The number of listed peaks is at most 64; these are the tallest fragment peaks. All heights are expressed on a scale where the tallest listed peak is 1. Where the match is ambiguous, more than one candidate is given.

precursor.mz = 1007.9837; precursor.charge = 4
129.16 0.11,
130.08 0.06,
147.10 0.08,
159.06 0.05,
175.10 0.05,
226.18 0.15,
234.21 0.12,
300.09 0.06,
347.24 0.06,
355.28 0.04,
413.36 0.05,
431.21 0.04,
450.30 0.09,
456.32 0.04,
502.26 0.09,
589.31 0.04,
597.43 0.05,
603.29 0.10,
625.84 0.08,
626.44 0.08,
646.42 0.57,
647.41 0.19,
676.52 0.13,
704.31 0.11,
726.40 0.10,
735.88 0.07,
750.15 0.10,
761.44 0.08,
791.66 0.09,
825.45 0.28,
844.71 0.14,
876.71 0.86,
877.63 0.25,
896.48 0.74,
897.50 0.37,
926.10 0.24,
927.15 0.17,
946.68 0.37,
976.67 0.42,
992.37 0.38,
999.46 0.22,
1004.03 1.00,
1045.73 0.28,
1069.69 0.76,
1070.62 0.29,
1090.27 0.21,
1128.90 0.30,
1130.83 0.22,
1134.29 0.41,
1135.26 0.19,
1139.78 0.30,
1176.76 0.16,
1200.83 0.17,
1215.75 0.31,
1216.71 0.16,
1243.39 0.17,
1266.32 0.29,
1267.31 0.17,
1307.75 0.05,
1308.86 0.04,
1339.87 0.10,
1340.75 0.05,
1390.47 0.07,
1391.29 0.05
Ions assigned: 129.16 -> y1-H2O, 159.06 -> imm. W, 175.10 -> b2, 234.21 -> y2, 347.24 -> y3, 431.21 -> b4, 450.30 -> y4, 502.26 -> b5, 589.31 -> b6, 597.43 -> y11++, 625.84 -> b12++ or y12++, 646.42 -> y6, 647.41 -> y6 isotope, 676.52 -> b13++, 726.40 -> b7, 750.15 -> b14++, 761.44 -> y7, 825.45 -> b8, 844.71 -> y22+++, 876.71 -> y16++, 896.48 -> b9, 897.50 -> b9 isotope, 926.10 -> y17++, 946.68 -> b17++, 976.67 -> y18++, 1069.69 -> y19++, 1090.27 -> b19++, 1128.90 -> b30+++, 1130.83 -> b20-H2O++, 1134.29 -> y20++, 1139.78 -> b20++, 1176.76 -> y31+++ or y11-NH3, 1215.75 -> y21++, 1243.39 -> b22-H2O++ or y33+++, 1266.32 -> y22++, 1307.75 -> b23-H2O++, 1339.87 -> y23++
Leading candidate: SSQQASHVAPKETFTYEWTVPKEM[+15.9949]GPTYADPVCLSK (confidence 0.99)
PTMs: oxidation on M24
Elemental formula: C179H270N44O58S2
Error: +2.1 ppm
Explained intensity: 66%
Bonds covered: 21 of 35
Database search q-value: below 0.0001
Protein: Ceruloplasmin (Cp, G3X8Q5)

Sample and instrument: Species: Mus musculus. Sample details: strain: TX1072 female embryonic stem cell line or derived clone; material: embryonic stem cell nuclear extract; extract: anti-FLAG immunoprecipitation, on-bead digest. Digestion was done with trypsin. Spectra from Orbitrap Fusion, fragmentation method HCD. Expect fragment mass errors of up to 0.5 m/z.